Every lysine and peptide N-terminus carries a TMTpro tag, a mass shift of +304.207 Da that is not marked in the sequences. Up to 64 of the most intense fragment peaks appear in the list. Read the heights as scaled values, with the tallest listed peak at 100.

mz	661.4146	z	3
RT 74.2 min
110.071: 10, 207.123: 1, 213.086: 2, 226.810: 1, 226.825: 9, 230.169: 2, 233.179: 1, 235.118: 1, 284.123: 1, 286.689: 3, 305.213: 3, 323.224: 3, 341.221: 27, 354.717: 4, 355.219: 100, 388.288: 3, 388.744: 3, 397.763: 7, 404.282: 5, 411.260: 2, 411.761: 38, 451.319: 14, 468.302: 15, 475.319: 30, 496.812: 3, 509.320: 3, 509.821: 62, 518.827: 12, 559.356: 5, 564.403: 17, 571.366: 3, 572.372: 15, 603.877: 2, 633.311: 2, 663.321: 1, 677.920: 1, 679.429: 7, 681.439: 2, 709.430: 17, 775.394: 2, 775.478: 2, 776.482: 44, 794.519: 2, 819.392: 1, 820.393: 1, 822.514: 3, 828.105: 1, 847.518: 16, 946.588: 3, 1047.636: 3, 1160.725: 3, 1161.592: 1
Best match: VAPHILTVAPDLK, probability 0.99
Modified residues: only the fixed ones
Chemical formula: C80[13C]14H158N18[15N]4O23
Monoisotopic mass: 1981.2221 Da
Precursor error: -0.1 ppm
Share of listed intensity explained: 84%
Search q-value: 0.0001
Protein's organism: Bdellovibrio bacteriovorus
Fragment matches: b4++ 355.22, b7-H2O++ 509.82, y4 776.48, b5++ 411.76, b2 475.32, b4 709.43, y2 564.40, y5 847.52, b3 572.37, b6++ 468.30, y1 451.32, b7++ 518.83, imm H 110.07, y3 679.43, b1 404.28, b8-H2O++ 559.36, y6 946.59, y7 1047.64, y4++ 388.74, whole tag 305.21, b5 822.51, y8 1160.73, a4 681.44, internal PD 213.09, b9++ 603.88, a5 794.52, internal PH 235.12, internal APD 284.12, internal PH-CO 207.12

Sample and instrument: Sampled organism(s): Bdellovibrio bacteriovorus HD100. Sample conditions: strain: HD100 and K-12 MG1655; material: cell pellet; genotype: wild type; medium: Ca/HEPES buffer. The peptides come from proteins digested with trypsin. Tandem mass spectra were obtained on Orbitrap Fusion Lumos.